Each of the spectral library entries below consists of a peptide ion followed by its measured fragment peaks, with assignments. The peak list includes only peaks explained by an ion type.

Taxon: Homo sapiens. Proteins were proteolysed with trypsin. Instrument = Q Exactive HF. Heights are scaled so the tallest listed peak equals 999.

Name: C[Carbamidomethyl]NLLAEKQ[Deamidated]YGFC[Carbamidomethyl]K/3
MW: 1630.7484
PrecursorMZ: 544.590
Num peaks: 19
120.0811 999 imm(F)
129.1023 957 y(1)-H2O
130.0861 312 y(1)-NH3
133.0430 496 a(1)
136.0757 728 imm(Y)
147.1125 503 y(1)
258.0536 244 b(2)-NH3
275.0796 495 b(2)
307.1432 331 y(2)
371.1380 89 b(3)-NH3
388.1648 285 b(3)
454.2094 103 y(3)
511.2315 370 y(4)
566.2612 222 y(9)²⁺
622.8008 296 y(10)²⁺
674.2949 461 y(5)
803.3371 401 y(6)
931.4357 232 y(7)
1131.5182 250 y(9)
Probability correct: 99%

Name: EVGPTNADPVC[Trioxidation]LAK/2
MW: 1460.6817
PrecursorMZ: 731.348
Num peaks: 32
127.0870 35 internal GP-CO
129.1022 207 y(1)-H2O
130.0862 240 y(1)-NH3
147.1126 500 y(1)
155.0815 47 internal GP
171.1131 37 internal PT-CO
199.1074 37 internal PT
200.1380 66 y(2)-H2O
201.1231 245 a(2)
211.1076 88 b(2)-H2O
218.1496 999 y(2)
229.1185 50 b(2)
238.1179 96 internal GPT-H2O
256.1291 50 internal GPT
331.2333 315 y(3)
348.1222 101 internal PVC[Trioxidation]
370.1727 45 internal GPTN
461.2057 170 internal PVC[Trioxidation]L
463.1476 42 internal DPVC[Trioxidation]
466.2285 70 b(5)-H2O
482.2310 255 y(4)
484.2397 23 b(5)
499.2139 134 internal PTNAD
532.2417 58 internal PVC[Trioxidation]LA
580.2740 36 b(6)-H2O
651.3098 117 b(7)-H2O
652.2988 59 b(7)-NH3
678.3488 658 y(6)
784.3450 71 b(8)
793.3750 152 y(7)
864.4124 36 y(8)
980.4658 48 b(10)
Probability correct: 90%